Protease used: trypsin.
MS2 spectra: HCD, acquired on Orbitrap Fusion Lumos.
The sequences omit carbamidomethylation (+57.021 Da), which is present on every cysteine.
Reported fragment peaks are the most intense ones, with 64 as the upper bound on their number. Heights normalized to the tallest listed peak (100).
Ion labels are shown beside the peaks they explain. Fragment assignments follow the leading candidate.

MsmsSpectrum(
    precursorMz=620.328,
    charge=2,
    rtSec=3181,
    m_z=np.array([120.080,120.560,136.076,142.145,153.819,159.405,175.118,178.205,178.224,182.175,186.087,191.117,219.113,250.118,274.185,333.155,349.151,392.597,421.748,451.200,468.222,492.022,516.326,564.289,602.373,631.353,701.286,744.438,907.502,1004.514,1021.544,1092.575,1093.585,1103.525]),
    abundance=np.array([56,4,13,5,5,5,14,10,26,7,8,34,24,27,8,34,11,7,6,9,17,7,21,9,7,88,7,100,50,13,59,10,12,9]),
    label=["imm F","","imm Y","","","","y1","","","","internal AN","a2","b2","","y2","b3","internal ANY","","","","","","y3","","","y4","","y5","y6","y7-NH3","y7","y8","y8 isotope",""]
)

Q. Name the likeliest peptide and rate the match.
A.
- FANYIDK[GG]VR (confidence 99%)

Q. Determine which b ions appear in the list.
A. b2 and b3.